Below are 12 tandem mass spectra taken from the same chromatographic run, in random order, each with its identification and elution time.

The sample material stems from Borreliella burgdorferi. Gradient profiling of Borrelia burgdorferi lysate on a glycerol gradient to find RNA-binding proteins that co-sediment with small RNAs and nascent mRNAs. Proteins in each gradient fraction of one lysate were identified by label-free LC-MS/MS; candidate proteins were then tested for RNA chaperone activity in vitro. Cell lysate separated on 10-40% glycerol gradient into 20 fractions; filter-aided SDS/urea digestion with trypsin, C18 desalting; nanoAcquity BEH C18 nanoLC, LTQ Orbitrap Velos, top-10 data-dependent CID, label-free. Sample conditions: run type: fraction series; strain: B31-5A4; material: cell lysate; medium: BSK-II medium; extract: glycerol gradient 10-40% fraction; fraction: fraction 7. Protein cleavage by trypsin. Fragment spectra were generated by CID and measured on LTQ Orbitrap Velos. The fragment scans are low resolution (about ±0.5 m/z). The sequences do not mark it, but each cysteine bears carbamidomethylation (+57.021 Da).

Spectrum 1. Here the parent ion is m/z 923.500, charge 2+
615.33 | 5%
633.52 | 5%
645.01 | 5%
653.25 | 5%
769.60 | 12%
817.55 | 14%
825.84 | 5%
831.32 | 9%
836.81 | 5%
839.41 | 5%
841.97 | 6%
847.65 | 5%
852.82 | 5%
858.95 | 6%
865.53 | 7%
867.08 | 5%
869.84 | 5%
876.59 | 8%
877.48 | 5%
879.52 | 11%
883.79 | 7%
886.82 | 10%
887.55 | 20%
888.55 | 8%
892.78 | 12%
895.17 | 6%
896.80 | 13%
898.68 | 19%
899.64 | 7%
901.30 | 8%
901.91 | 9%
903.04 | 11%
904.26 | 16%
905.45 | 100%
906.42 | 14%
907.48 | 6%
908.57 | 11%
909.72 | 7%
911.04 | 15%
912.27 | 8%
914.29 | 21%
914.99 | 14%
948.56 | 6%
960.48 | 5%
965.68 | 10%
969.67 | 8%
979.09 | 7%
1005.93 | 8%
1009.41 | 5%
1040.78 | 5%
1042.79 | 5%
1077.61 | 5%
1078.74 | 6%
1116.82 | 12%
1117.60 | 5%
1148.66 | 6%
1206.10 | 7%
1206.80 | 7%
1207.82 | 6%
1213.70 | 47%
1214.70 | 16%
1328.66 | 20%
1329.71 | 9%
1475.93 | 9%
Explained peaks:
m/z 1213.70: y11
m/z 1328.66: y12
m/z 898.68: y8
m/z 1214.70: y11 13C
m/z 817.55: y15++
m/z 1116.82: y10
m/z 769.60: y7
m/z 1329.71: y12 13C
m/z 1475.93: y13
m/z 969.67: y9
m/z 899.64: y8 13C
m/z 948.56: b9
m/z 1077.61: b10
m/z 633.52: b6
m/z 615.33: b6-H2O
Match: VIGTFDPFAEPIIAEVK - 0.99
Retention time: 92.6 min

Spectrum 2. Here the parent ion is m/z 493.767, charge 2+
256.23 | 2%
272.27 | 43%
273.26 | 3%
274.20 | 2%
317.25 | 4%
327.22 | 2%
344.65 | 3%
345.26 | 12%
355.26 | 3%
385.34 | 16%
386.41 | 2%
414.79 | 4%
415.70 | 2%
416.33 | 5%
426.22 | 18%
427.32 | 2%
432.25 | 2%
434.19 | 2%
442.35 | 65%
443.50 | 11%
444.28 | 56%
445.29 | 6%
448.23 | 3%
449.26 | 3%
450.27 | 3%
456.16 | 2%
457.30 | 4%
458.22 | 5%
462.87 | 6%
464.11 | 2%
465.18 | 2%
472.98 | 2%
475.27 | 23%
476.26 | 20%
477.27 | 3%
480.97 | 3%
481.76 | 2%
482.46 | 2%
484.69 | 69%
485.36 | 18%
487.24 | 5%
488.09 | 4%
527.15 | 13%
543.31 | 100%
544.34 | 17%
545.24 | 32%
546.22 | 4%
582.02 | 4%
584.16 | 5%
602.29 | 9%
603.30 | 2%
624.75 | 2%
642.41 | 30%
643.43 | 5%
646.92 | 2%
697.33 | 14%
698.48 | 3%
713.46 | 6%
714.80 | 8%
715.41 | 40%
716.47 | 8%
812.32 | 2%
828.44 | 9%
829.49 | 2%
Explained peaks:
m/z 543.31: y5
m/z 484.69: p-H2O++
m/z 442.35: y4
m/z 444.28: b5
m/z 272.27: y2
m/z 715.41: b8
m/z 545.24: b6
m/z 642.41: y6
m/z 426.22: b5-H2O
m/z 544.34: y5 13C
m/z 385.34: y3
m/z 697.33: b8-H2O
m/z 345.26: b4
m/z 443.50: y4 13C
m/z 602.29: b7
m/z 828.44: y8
m/z 716.47: b8 13C
m/z 713.46: y7
m/z 445.29: b5 13C
m/z 643.43: y6 13C
m/z 546.22: b6 13C
m/z 317.25: a4
m/z 414.79: y8++
m/z 698.48: b8-H2O 13C
m/z 829.49: y8 13C
m/z 256.23: b3-H2O
m/z 327.22: b4-H2O
m/z 427.32: b5-H2O 13C
m/z 386.41: y3 13C
m/z 603.30: b7 13C
Match: GTDAVTGLPR - 0.99
Retention time: 43.9 min

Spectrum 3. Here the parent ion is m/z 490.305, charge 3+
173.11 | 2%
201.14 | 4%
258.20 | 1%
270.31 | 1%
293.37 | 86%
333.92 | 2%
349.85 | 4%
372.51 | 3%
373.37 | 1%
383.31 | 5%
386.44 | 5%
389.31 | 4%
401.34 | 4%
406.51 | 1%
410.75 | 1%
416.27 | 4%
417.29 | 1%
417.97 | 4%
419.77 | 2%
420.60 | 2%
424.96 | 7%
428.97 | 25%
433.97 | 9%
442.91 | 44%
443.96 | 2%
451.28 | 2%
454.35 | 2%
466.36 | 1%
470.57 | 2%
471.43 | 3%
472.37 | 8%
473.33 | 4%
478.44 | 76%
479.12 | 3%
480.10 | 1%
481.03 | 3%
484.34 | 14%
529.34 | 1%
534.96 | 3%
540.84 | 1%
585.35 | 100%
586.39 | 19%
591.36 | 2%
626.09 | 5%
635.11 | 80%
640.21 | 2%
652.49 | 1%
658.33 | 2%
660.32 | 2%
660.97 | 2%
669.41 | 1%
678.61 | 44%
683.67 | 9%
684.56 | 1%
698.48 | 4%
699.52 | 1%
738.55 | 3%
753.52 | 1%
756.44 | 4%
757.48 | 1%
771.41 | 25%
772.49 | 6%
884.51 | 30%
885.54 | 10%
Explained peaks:
m/z 585.35: y5
m/z 293.37: y5++
m/z 635.11: y11++
m/z 442.91: b8++
m/z 678.61: y12++
m/z 884.51: b8
m/z 771.41: b7
m/z 586.39: y5 13C
m/z 484.34: p-H2O+++
m/z 885.54: b8 13C
m/z 433.97: b8-H2O++
m/z 772.49: b7 13C
m/z 386.44: b7++
m/z 383.31: b4-H2O
m/z 401.34: b4
m/z 201.14: b2
m/z 698.48: y6
m/z 389.31: y3
m/z 349.85: y6++
m/z 534.96: y9++
m/z 658.33: b6
m/z 699.52: y6 13C
Match: ISSIKELLPVLEK - 0.99
Retention time: 80.0 min

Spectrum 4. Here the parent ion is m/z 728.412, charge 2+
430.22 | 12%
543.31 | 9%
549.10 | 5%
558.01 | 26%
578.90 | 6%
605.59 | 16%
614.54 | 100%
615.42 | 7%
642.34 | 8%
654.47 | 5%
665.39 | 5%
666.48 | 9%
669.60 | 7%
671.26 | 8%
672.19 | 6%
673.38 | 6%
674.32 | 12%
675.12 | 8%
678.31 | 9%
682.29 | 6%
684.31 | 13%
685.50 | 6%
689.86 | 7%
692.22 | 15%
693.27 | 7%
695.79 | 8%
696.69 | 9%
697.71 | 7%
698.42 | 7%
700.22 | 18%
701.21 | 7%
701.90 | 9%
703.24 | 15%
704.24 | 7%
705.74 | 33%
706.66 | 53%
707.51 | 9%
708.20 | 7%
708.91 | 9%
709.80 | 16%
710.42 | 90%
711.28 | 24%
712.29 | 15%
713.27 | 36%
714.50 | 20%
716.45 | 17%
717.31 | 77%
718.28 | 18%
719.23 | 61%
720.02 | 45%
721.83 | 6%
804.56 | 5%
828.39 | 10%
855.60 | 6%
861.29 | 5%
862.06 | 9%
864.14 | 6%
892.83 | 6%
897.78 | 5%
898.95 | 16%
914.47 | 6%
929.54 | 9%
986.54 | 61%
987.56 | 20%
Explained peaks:
m/z 614.54: y12++
m/z 986.54: y10
m/z 719.23: p-H2O++
m/z 713.27: y7
m/z 558.01: y11++
m/z 987.56: y10 13C
m/z 828.39: y8
m/z 929.54: y9
m/z 543.31: y5
m/z 642.34: y6
Match: IDIKGTDAVTGLPR - 0.99
Retention time: 58.0 min

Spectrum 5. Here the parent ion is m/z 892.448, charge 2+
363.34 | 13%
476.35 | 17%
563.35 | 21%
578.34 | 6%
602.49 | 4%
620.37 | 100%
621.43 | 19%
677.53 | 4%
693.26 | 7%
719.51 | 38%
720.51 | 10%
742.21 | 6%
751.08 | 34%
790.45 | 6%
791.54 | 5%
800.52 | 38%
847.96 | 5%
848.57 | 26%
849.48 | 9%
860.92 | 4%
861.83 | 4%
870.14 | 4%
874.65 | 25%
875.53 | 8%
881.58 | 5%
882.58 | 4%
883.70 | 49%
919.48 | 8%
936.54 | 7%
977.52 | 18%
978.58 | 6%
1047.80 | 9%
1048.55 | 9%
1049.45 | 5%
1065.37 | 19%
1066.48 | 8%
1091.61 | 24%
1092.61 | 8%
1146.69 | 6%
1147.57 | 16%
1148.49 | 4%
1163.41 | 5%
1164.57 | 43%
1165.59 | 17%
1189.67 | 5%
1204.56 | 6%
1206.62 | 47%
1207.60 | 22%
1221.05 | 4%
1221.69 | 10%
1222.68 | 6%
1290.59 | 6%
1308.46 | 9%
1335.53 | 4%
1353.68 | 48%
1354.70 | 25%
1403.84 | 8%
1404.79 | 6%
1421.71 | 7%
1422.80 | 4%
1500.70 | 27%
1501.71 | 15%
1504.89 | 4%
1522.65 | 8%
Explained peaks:
m/z 620.37: y6
m/z 883.70: p-H2O++
m/z 1353.68: y12
m/z 1206.62: y11
m/z 1164.57: b10
m/z 719.51: y7
m/z 800.52: y14++
m/z 751.08: y13++
m/z 1500.70: y13
m/z 848.57: y8
m/z 1354.70: y12 13C
m/z 1091.61: y10
m/z 1207.60: y11 13C
m/z 563.35: y5
m/z 621.43: y6 13C
m/z 977.52: y9
m/z 476.35: y4
m/z 1165.59: b10 13C
m/z 1147.57: b10-NH3
m/z 1501.71: y13 13C
m/z 363.34: y3
m/z 720.51: y7 13C
m/z 1221.69: b11
m/z 849.48: y8 13C
m/z 1048.55: b9-NH3
m/z 1092.61: y10 13C
m/z 919.48: b8-NH3
m/z 1403.84: b13-H2O
m/z 1522.65: b14
m/z 936.54: b8
m/z 1421.71: b13
m/z 978.58: y9 13C
m/z 790.45: b7-NH3
m/z 1146.69: b10-H2O
m/z 578.34: b5
m/z 1290.59: b12-H2O
m/z 1222.68: b11 13C
m/z 1204.56: b11-NH3
m/z 1189.67: y11-NH3
m/z 1049.45: b9-NH3 13C
m/z 677.53: y12++
m/z 1148.49: b10-NH3 13C
m/z 1422.80: b13 13C
m/z 1504.89: b14-H2O
Match: IAVFFDNEEVGSLTSR - 0.99
Retention time: 77.7 min

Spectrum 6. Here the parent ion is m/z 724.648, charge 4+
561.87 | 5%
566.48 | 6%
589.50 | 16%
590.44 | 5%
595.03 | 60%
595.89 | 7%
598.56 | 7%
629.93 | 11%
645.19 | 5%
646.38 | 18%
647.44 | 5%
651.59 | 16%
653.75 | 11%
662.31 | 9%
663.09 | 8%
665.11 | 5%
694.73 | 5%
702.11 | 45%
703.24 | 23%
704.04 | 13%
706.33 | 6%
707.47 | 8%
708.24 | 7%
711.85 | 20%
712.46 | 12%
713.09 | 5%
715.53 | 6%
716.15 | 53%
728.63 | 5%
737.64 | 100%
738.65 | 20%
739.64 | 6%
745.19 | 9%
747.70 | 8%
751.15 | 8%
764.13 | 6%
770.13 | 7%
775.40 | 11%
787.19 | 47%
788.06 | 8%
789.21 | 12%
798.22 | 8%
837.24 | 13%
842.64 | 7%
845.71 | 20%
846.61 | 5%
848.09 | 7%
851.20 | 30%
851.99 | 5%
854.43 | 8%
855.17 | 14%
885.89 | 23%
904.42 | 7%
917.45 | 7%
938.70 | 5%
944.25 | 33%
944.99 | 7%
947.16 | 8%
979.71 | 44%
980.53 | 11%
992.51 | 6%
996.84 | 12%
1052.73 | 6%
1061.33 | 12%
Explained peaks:
m/z 737.64: y16++
m/z 595.03: y13++
m/z 787.19: y17++
m/z 702.11: y15++
m/z 979.71: y20++
m/z 944.25: y19++
m/z 851.20: y18++
m/z 885.89: y26+++
m/z 845.71: b15-H2O++
m/z 646.38: y8
m/z 651.59: y14++
m/z 589.50: y7
m/z 996.84: b18++
m/z 1061.33: b19++
m/z 789.21: b14-H2O++ or b22+++
m/z 653.75: y20+++ or b11-H2O++
m/z 775.40: y9
m/z 751.15: b20+++
m/z 747.70: b13++
m/z 947.16: b17++
m/z 798.22: b14++
m/z 904.42: y10
m/z 647.44: y8 13C
m/z 590.44: y7 13C
m/z 938.70: b8
Match: QLLNKNNIAWQVATLGKVEEGGGGTVAK - 0.99
Retention time: 76.0 min

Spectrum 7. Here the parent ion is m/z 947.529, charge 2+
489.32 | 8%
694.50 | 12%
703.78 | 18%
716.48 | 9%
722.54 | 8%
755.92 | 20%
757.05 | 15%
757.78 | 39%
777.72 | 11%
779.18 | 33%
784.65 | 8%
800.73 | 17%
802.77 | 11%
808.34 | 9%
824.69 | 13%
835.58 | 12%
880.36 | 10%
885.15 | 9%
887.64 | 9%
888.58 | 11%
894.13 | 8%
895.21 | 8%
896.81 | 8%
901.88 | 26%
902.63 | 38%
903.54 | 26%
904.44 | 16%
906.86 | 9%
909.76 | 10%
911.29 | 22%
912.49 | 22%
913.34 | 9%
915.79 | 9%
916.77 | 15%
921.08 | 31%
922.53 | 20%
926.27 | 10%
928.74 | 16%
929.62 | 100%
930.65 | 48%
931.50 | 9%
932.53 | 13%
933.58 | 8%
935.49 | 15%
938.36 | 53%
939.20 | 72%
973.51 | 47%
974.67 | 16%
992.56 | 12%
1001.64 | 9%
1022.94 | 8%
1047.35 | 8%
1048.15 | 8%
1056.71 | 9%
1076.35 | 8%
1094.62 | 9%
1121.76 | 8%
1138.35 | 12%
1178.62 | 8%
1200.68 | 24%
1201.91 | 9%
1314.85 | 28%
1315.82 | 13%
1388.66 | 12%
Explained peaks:
m/z 938.36: p-H2O++
m/z 973.51: y9
m/z 902.63: y8
m/z 779.18: y14++
m/z 1314.85: y12
m/z 1200.68: y11
m/z 974.67: y9 13C
m/z 1315.82: y12 13C
m/z 992.56: b9
m/z 694.50: b6
m/z 1388.66: b12-NH3
m/z 835.58: y15++
m/z 808.34: b7
m/z 716.48: y7
m/z 1178.62: b10
m/z 489.32: y5
Match: [Gln->pyro-Glu]-QLLNKNNIAWQVATLGK - 0.99
Retention time: 83.8 min

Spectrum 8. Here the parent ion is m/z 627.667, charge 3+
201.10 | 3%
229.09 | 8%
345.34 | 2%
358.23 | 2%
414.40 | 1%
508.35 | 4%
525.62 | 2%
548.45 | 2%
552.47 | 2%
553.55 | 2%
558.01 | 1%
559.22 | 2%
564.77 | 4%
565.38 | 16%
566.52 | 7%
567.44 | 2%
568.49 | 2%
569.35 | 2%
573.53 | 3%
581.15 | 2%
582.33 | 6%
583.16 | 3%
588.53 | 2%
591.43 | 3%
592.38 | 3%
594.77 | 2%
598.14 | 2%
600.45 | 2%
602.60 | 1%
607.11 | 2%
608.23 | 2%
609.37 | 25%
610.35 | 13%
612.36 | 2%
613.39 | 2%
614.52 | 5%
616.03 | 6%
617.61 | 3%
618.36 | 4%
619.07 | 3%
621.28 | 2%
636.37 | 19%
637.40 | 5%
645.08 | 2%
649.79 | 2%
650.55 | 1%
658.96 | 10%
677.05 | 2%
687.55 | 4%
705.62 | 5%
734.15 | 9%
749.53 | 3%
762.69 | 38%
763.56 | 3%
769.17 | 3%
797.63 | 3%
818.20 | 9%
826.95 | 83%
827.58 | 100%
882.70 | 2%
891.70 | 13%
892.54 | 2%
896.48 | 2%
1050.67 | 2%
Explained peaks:
m/z 826.95: y17++
m/z 762.69: y16++
m/z 636.37: y6
m/z 565.38: y5
m/z 891.70: y18++
m/z 658.96: b14++
m/z 734.15: y15++
m/z 818.20: y17-H2O++
m/z 229.09: b2
m/z 566.52: y5 13C
m/z 614.52: b13-H2O++
m/z 637.40: y6 13C
m/z 705.62: y14++
m/z 618.36: y6-H2O
m/z 508.35: y4
m/z 201.10: a2
m/z 769.17: b16++
m/z 749.53: y7
m/z 797.63: b17++
m/z 345.34: y3
Match: VEEGGGGTVAKFLAGYGIR - 0.99
Retention time: 79.7 min

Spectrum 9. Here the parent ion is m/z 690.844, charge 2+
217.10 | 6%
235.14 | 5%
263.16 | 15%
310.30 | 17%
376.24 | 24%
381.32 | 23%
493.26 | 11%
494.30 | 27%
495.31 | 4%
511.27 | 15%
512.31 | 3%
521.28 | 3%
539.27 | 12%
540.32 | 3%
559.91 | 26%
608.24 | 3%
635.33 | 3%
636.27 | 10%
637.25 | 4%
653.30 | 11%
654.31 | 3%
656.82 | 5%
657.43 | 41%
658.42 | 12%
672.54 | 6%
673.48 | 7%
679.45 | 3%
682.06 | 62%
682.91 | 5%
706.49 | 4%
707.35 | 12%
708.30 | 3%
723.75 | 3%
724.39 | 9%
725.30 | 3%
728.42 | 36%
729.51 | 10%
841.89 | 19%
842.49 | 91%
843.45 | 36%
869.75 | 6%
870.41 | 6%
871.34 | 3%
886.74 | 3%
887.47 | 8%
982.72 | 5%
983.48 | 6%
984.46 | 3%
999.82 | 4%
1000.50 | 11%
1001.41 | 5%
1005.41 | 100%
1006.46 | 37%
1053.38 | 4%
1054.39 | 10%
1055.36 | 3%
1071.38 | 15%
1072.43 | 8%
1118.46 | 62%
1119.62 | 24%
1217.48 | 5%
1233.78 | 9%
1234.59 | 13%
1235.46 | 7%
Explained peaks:
m/z 1005.41: y8
m/z 842.49: y7
m/z 1118.46: y9
m/z 682.06: p-H2O++
m/z 657.43: y5
m/z 1006.46: y8 13C
m/z 728.42: y6
m/z 843.45: y7 13C
m/z 494.30: y4
m/z 559.91: y9++
m/z 1119.62: y9 13C
m/z 376.24: b3
m/z 381.32: y3
m/z 310.30: y2
m/z 511.27: a4
m/z 263.16: b2
m/z 1234.59: b10
m/z 707.35: b6-NH3
m/z 539.27: b4
m/z 658.42: y5 13C
m/z 653.30: b5
m/z 1000.50: b8
m/z 636.27: b5-NH3
m/z 729.51: y6 13C
m/z 1233.78: y10
m/z 724.39: b6
m/z 887.47: b7
m/z 1235.46: b10 13C
m/z 870.41: b7-NH3
m/z 983.48: b8-NH3
m/z 1217.48: b10-NH3
m/z 1001.41: b8 13C
m/z 235.14: a2
m/z 495.31: y4 13C
m/z 637.25: b5-NH3 13C
m/z 984.46: b8-NH3 13C
m/z 708.30: b6-NH3 13C
m/z 654.31: b5 13C
m/z 871.34: b7-NH3 13C
m/z 635.33: b5-H2O
m/z 540.32: b4 13C
m/z 725.30: b6 13C
m/z 521.28: b4-H2O
Match: FDLYNAYLAYK - 0.99
Retention time: 77.2 min

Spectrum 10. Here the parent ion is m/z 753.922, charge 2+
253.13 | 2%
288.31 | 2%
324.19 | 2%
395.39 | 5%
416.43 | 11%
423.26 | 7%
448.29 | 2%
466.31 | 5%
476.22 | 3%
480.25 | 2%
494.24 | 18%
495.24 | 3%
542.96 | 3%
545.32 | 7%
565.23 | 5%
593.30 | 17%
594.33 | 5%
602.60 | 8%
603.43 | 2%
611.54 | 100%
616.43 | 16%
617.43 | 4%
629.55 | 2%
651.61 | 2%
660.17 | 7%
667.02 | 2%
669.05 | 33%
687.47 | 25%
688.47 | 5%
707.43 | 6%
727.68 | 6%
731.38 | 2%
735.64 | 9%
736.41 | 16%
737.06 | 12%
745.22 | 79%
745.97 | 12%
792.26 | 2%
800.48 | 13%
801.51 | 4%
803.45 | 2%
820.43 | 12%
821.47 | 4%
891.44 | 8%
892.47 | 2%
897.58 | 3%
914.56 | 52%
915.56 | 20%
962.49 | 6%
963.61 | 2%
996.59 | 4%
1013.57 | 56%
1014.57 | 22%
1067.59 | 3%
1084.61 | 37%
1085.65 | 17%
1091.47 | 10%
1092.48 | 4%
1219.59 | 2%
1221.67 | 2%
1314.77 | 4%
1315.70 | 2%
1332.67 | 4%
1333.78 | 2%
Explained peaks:
m/z 611.54: y11++
m/z 745.22: p-H2O++
m/z 1013.57: y9
m/z 914.56: y8
m/z 1084.61: y10
m/z 669.05: y12++
m/z 687.47: y6
m/z 1014.57: y9 13C
m/z 915.56: y8 13C
m/z 494.24: b5
m/z 593.30: b6
m/z 1085.65: y10 13C
m/z 616.43: y5
m/z 800.48: y7
m/z 820.43: b8
m/z 416.43: y3
m/z 1091.47: b11
m/z 891.44: b9
m/z 423.26: b4
m/z 545.32: y4
m/z 707.43: b7
m/z 962.49: b10
m/z 466.31: a5
m/z 688.47: y6 13C
m/z 565.23: a6
m/z 594.33: b6 13C
m/z 821.47: b8 13C
m/z 1332.67: b13
m/z 801.51: y7 13C
m/z 996.59: y9-NH3
m/z 1314.77: b13-H2O
m/z 617.43: y5 13C
m/z 1092.48: b11 13C
m/z 542.96: y10++
m/z 476.22: b5-H2O
m/z 897.58: y8-NH3
m/z 1067.59: y10-NH3
m/z 495.24: b5 13C
m/z 1219.59: b12
m/z 963.61: b10 13C
m/z 803.45: b8-NH3
m/z 892.47: b9 13C
m/z 1333.78: b13 13C
m/z 288.31: y2
m/z 1221.67: y11
Match: GIDHAVNLAAEKIR - 0.99
Retention time: 56.6 min

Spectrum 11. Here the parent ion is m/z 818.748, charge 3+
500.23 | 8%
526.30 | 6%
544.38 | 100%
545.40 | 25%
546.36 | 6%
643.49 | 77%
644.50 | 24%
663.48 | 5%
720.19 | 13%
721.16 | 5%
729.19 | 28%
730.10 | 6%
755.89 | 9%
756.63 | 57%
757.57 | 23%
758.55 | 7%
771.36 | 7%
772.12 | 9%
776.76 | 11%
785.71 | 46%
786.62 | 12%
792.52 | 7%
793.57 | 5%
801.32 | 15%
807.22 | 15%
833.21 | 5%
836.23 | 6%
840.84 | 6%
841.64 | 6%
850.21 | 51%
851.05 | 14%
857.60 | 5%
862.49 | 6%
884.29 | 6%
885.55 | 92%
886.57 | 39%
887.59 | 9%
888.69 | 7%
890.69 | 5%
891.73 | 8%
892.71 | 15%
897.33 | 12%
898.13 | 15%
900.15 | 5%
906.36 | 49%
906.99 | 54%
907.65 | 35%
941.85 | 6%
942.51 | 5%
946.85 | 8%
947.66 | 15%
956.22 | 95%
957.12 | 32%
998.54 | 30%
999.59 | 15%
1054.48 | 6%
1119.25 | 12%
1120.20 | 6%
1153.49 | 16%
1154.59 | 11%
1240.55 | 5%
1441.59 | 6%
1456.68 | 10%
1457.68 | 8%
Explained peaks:
m/z 544.38: y6
m/z 956.22: b16++
m/z 885.55: y9
m/z 643.49: y7
m/z 756.63: y8
m/z 850.21: b14++
m/z 906.36: b15++
m/z 785.71: b13++
m/z 886.57: y9 13C
m/z 907.65: b7
m/z 998.54: y10
m/z 729.19: b12++
m/z 545.40: y6 13C
m/z 644.50: y7 13C
m/z 757.57: y8 13C
m/z 1153.49: b9
m/z 999.59: y10 13C
m/z 1119.25: b20++
m/z 1456.68: b12
m/z 1457.68: b12 13C
m/z 792.52: b6
m/z 526.30: y6-H2O
m/z 1054.48: b8
m/z 1240.55: b10
m/z 663.48: b5
Match: YKIEEEDFVSSEIEIVPAGTAK - 0.99
Retention time: 74.8 min

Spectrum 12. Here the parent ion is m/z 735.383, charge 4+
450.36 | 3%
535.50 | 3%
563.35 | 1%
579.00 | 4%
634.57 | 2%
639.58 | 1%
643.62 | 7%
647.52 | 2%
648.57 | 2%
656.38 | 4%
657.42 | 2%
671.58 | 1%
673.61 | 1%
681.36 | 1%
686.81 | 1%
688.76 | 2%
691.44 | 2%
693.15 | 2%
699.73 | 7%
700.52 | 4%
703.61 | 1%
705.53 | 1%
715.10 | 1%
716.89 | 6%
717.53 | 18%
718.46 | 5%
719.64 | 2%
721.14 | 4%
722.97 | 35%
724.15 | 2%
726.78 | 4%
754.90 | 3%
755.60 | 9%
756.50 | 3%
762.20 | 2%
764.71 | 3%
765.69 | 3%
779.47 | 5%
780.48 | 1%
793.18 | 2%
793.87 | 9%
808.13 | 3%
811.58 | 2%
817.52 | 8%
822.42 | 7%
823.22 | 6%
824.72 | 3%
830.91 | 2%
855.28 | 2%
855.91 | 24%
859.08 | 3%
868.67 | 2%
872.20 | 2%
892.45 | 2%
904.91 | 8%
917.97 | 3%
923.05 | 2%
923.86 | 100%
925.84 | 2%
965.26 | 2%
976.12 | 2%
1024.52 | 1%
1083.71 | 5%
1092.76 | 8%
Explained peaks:
m/z 923.86: y25+++
m/z 855.91: y23+++ or b24+++
m/z 793.87: y21+++
m/z 904.91: y24+++
m/z 822.42: y15++
m/z 765.69: y14++
m/z 965.26: y17++
Match: GLGFDASSFKWVNMIESGIIDPAKVTR - 0.99
Retention time: 99.2 min